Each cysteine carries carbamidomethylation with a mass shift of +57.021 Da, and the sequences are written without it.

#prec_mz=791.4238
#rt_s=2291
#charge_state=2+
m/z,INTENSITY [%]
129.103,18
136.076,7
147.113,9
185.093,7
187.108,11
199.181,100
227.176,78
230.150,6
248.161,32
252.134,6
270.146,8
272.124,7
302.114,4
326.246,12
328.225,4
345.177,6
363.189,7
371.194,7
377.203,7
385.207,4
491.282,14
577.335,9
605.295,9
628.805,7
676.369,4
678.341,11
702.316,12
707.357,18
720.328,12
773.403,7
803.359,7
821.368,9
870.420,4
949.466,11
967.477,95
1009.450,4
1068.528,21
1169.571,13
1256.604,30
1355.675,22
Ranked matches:
1. LIVSTTPYSEKDTK 0.99
Chemical formula: C70H116N16O25; Precursor mass error: +2.1 ppm
Fragment assignments: 147.113 y1, 248.161 y2, 363.189 y3, 491.282 y4, 707.357 y6, 870.420 y7, 967.477 y8, 1068.528 y9, 1169.571 y10, 1256.604 y11, 628.805 y11(2+), 1355.675 y12, 678.341 y12(2+), 227.176 b2, 326.246 b3, 129.103 y1-H2O, 230.150 y2-H2O, 345.177 y3-H2O, 949.466 y8-H2O, 199.181 a2, 187.108 internal VS, 605.295 internal PYSEK, 136.076 Imm-Y

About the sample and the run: Sampled organism(s): Homo sapiens. The fragments were produced by HCD.